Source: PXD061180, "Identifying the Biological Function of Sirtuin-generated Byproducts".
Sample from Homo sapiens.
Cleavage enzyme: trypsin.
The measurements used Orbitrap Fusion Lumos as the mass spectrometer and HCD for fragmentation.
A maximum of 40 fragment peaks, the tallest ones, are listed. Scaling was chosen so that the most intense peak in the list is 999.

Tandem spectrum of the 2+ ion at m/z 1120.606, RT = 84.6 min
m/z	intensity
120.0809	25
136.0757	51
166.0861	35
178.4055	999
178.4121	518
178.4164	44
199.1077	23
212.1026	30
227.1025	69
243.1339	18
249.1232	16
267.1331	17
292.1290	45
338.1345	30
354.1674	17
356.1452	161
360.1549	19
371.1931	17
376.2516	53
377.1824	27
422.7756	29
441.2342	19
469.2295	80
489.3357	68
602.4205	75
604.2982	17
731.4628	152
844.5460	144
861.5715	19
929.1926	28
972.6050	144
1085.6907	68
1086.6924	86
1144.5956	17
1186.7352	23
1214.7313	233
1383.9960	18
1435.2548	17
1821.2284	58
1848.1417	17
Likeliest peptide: (tmtpro)-ALLELQLEPEELYQTF, very high
Modifications: a TMTpro tag on the N-terminus; Theoretical neutral mass: 2239.1949 Da; Intensity explained: 43%; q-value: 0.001; Organism: Homo sapiens; Cleavage: one end was not made by the enzyme
Assignments:
ion	m/z
y1	166.0861
y2	267.1331
b1	376.2516
b2	489.3357
b3	602.4205
b4	731.4628
b5	844.5460
b6	972.6050
b7	1085.6907
b8	1214.7313
y2-18	249.1232
y3-18	377.1824
a8	1186.7352
internal EPE-18	338.1345
internal EPE	356.1452
internal ELQ	371.1931
internal LEPE	469.2295
imm. F	120.0809
imm. Y	136.0757
b7 iso1	1086.6924